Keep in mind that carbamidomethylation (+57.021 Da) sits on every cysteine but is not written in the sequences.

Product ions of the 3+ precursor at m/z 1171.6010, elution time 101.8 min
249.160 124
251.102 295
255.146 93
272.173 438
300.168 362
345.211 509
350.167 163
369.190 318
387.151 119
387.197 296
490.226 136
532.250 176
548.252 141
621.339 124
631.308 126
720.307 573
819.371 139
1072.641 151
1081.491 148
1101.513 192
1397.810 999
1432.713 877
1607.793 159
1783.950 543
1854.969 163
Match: WLSYVPYSAASQASFAPSSDPVERPITFLPTK, 90%
Modified residues: none
Chemical formula: C164H242N38O48
Mass error: +4.2 ppm
Bonds covered: 8 of 31
Neutral mass: 3511.781 Da
Order not fixed by the main ion series: W1-L2, Y4-V5, P6-F15, P17-D20, P21-E23, R24-L29, P30-K32
Ions assigned:
249.160 124 ?
251.102 295 int SY
255.146 93 ?
272.173 438 a2
300.168 362 b2
345.211 509 y3
350.167 163 int SYV
369.190 318 b3-H2O
387.151 119 int PSSD
387.197 296 b3
490.226 136 int PYSAA
532.250 176 b4-H2O
548.252 141 ?
621.339 124 ?
631.308 126 ?
720.307 573 ?
819.371 139 ?
1072.641 151 y9
1081.491 148 ?
1101.513 192 ?
1397.810 999 y12
1432.713 877 y27 2+
1607.793 159 ?
1783.950 543 y16
1854.969 163 y17

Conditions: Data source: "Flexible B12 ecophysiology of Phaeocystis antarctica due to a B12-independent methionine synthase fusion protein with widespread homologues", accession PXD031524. The sample was taken from Phaeocystis antarctica. The proteins were cleaved with trypsin. Source instrument: Q Exactive.